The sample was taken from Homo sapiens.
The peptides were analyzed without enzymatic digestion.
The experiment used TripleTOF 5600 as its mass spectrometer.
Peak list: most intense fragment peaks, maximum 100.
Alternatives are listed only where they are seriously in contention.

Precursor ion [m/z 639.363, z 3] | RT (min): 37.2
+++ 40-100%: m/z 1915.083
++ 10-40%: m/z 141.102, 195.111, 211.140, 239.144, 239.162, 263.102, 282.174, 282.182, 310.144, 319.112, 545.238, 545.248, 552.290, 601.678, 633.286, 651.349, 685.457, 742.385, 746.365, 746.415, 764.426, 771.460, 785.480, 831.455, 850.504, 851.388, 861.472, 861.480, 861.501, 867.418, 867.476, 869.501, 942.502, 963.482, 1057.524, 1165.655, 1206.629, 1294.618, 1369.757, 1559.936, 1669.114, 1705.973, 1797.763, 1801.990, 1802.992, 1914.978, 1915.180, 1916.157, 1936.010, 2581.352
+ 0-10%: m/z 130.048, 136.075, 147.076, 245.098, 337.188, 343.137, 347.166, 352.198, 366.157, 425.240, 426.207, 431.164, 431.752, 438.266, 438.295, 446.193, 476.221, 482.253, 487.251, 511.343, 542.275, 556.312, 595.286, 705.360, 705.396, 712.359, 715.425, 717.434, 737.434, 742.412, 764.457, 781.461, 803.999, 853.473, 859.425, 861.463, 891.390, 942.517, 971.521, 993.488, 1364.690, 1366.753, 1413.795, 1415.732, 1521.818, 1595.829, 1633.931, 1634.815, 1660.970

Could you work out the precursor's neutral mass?
1915.067 Da, where the mass equals 3 times (m/z − 1.00728).

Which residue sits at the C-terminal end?
Glutamine [Q].

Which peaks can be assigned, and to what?
147.08,y1 +Q
310.14,y2 +Y
552.29,y4 +KN
651.35,y5 +V
764.43,y6 +L
861.48,y7 +P
1521.82,y12
1705.97,y14 +AL
853.47,y14 2+
1802.99,y15 +P
601.68,y15 3+
211.14,b2 +LP
282.18,b3 +A
804.00,b14 2+
130.05,y1-NH3
136.08,imm(Y)

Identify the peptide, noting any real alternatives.
LPALWKAFQPLVKNYQ
Match confidence: confident, 99%
Other contenders: n/a